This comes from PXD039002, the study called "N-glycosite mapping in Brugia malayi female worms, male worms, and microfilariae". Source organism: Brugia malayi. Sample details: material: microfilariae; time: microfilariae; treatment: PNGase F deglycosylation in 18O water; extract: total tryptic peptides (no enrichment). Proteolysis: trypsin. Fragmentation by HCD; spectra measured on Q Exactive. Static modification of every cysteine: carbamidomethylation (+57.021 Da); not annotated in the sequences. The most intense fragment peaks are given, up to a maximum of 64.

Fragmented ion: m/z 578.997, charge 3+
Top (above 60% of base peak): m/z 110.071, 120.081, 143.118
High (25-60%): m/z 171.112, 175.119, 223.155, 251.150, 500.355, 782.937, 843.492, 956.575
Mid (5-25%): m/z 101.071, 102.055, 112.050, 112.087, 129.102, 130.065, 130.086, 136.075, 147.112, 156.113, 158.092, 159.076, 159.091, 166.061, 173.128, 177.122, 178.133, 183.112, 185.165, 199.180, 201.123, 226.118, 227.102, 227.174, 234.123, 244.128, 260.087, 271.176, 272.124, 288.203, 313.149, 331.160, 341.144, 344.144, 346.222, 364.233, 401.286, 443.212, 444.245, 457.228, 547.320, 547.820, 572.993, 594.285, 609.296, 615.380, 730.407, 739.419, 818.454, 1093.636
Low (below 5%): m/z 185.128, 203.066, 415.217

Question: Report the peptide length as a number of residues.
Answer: Residues: 16.

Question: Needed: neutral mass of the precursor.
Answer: That works out to 1733.969 Da: (m/z − 1.00728) × 3.

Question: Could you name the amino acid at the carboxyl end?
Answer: R = arginine.

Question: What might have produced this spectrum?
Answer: VASN[+0.9840]GVIHIIDDVILR
Estimated probability: 95%
Other contenders: nothing close

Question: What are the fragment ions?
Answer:
* 110.071 = immonium H
* 112.087 = immonium R-NH3
* 143.118 = a2+
* 158.092 = y1-NH3+
* 159.076 = internal-AS
* 171.112 = b2+
* 175.119 = y1+
* 199.180 = internal-II-CO
* 203.066 = internal-SN[+0.9840]
* 223.155 = internal-IH-CO
* 227.174 = internal-II
* 251.150 = internal-IH
* 260.087 = internal-SN[+0.9840]G
* 271.176 = y2-NH3+
* 272.124 = internal-N[+0.9840]GV
* 288.203 = y2+
* 344.144 = internal-IDD
* 364.233 = internal-IHI
* 401.286 = y3+
* 443.212 = internal-IDDV
* 457.228 = internal-IIDD
* 500.355 = y4+
* 547.320 = y9++
* 547.820 = y9++ iso1
* 572.993 = precursor-H2O+++
* 615.380 = y5+
* 730.407 = y6+
* 739.419 = y13++
* 782.937 = y14++
* 818.454 = y15++
* 843.492 = y7+
* 956.575 = y8+
* 1093.636 = y9+

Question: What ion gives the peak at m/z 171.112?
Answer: The signal at m/z 171.112 corresponds to b2+, namely the first 2 residues (VA), charge 1+.

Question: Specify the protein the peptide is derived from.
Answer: Bm10339 (Bm10339, A0A0J9XX87), residues 393 to 408 (not unique: other genes encoding it, 1).